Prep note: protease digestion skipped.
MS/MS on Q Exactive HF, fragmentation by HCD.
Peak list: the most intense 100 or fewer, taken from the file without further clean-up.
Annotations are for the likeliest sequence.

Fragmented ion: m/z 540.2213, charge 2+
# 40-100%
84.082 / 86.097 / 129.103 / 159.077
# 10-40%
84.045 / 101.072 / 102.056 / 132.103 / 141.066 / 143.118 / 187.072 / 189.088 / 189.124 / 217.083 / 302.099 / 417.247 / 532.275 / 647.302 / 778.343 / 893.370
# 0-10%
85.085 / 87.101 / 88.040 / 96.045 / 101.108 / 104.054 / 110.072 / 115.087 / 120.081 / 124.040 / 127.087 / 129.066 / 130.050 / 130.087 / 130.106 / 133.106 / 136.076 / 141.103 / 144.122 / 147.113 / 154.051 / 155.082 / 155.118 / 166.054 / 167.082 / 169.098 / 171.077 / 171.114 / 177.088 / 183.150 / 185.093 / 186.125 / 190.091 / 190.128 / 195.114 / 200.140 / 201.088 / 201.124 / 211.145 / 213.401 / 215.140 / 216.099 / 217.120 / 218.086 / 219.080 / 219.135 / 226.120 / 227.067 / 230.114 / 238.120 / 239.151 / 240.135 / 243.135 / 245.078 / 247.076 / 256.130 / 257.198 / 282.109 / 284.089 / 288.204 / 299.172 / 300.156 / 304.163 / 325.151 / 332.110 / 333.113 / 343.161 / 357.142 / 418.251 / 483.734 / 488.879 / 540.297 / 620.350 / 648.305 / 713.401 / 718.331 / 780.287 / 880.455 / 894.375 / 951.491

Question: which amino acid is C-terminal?
Leucine or isoleucine, L/I.

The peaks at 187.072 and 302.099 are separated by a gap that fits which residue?
Measured gap 115.027 versus residue mass 115.027: a match to aspartate (D).

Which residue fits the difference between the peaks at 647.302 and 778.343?
The observed gap, 131.041, agrees with the residue mass of methionine (M), 131.040.

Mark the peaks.
m/z 86.097: imm(L/I)
m/z 159.077: a2+
m/z 187.072: b2+
m/z 132.103: y1+
m/z 417.247: y3+
m/z 302.099: b3+
m/z 893.370: y7+
m/z 647.302: y5+
m/z 102.056: imm(E)
m/z 84.045: imm(E-H2O)
m/z 532.275: y4+
m/z 778.343: y6+
m/z 104.054: imm(M)
m/z 288.204: y2+
m/z 894.375: y7+ isotope
m/z 648.305: y5+ isotope
m/z 87.101: imm(L/I) isotope
m/z 284.089: b3-H2O+
m/z 133.106: y1+ isotope
m/z 88.040: imm(D)
m/z 418.251: y3+ isotope

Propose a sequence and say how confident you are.
1. GEDMDDERL	99%

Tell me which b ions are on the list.
b2 and b3.